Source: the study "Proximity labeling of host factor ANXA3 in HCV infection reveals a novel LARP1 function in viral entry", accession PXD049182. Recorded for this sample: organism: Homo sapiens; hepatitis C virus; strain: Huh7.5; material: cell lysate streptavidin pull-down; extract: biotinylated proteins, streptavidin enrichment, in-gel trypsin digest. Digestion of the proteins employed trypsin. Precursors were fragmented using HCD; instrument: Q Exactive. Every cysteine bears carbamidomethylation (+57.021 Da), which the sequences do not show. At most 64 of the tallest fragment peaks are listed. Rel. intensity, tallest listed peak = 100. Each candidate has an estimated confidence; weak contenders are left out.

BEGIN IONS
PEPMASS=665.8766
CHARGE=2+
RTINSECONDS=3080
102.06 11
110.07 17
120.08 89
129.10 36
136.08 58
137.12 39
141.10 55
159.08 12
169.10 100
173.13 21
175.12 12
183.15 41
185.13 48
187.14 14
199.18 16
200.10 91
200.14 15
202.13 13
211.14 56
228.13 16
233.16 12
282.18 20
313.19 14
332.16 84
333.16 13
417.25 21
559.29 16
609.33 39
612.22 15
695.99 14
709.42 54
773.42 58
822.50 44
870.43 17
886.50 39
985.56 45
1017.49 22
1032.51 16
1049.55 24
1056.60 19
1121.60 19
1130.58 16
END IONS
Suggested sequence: LPAYLTIQM(+15.99)VR(+10.01)
Confidence: 0.99
Modified residues: oxidation on M9 and a heavy SILAC label on R11 | Error: +2.4 ppm | Matched intensity: 43% | Bond coverage: 7 of 10 | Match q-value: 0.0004 | Protein match: Ubiquitin carboxyl-terminal hydrolase 14 (USP14, P54578) | Protein positions: 320-330 | Measured neutral mass: 1329.739 Da
Ion assignments: {"332.16": "int. PAY", "773.42": "y6", "136.08": "imm Y", "211.14": "b2", "185.13": "y1", "985.56": "y8-CH4SO", "822.50": "y7-CH4SO", "183.15": "a2", "609.33": "y10^2+", "886.50": "y7", "1049.55": "y8", "282.18": "b3", "1056.60": "y9-CH4SO", "559.29": "y4"}